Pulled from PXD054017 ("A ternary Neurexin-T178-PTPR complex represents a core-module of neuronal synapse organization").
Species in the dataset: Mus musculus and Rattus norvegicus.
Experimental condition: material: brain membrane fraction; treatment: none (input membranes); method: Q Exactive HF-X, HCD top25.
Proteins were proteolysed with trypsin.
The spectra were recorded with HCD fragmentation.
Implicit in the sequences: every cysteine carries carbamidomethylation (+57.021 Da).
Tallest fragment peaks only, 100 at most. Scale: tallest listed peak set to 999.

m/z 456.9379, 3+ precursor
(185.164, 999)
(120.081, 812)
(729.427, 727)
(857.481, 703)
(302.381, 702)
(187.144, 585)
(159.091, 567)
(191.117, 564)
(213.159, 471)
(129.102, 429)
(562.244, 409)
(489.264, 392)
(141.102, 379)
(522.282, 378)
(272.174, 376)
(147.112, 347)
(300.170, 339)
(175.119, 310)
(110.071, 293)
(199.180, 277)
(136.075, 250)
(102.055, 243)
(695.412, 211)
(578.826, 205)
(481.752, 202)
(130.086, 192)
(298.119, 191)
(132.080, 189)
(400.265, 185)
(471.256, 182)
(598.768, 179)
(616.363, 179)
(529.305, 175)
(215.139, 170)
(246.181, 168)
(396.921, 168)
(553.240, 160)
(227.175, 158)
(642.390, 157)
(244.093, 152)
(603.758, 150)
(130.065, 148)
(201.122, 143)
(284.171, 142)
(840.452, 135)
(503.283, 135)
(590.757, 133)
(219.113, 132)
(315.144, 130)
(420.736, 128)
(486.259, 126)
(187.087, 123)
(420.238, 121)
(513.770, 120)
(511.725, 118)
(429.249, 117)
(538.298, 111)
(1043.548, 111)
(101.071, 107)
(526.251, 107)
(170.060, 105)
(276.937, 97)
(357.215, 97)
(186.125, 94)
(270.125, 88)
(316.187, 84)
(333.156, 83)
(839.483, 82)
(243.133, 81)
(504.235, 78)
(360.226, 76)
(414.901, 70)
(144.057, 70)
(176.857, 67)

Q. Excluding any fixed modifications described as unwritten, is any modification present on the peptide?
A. No, nothing to report.

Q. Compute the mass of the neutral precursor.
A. By the relation M = (m/z − 1.00728) × 3, M is 1367.792 Da.

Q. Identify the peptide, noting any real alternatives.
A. VLLWQSLEKPR - 99%

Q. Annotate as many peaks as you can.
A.
  101.07 imm(Q)
  102.06 imm(E)
  159.09 imm(W)
  175.12 y(1)
  185.16 a(2)
  213.16 b(2)
  272.17 y(2)
  400.27 y(3)
  420.24 y(7)-H2O^2
  420.74 y(7)-NH3^2
  429.25 y(7)^2
  513.77 y(8)-NH3^2
  522.28 y(8)^2
  529.31 y(4)
  578.83 y(9)^2
  642.39 y(5)
  729.43 y(6)
  839.48 y(7)-H2O
  840.45 y(7)-NH3
  857.48 y(7)
  1043.55 y(8)